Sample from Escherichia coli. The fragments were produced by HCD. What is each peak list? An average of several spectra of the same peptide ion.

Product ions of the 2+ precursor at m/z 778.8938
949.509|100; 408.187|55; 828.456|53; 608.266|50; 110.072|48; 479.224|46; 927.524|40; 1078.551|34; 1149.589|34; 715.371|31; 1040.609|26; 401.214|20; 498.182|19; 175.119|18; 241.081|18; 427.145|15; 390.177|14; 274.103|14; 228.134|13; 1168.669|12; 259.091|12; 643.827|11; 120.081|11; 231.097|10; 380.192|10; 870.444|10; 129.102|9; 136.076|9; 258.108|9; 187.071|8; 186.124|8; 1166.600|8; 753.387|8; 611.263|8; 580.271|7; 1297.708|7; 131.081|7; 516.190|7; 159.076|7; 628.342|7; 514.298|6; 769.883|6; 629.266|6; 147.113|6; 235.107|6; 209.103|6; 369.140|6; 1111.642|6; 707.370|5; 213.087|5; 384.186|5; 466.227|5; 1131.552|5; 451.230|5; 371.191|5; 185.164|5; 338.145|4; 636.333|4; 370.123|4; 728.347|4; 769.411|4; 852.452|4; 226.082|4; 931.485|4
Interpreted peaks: y1 (175.12), y3 (401.21), y4 (514.30), b2 (259.09), b5 (516.19), b7 (728.35), y3-NH3 (384.19), b2-H2O (241.08), b3-H2O (370.12), b4-H2O (427.15), b5-H2O (498.18), b6-H2O (611.26), a2 (231.10), precursor-H2O++ (769.88)
Potential peptides:
- EEEGALVISN[Deamidated]LPER, probability 0.99
Chemical formula: C66H109N17O26; Monoisotopic mass: 1555.7730 Da; Share of listed intensity explained: 16%; Bond coverage: 6 of 13; Organism: Escherichia coli; Order not shown by the fragments: E3-A5, L6-V7, I8-N10, P12-E13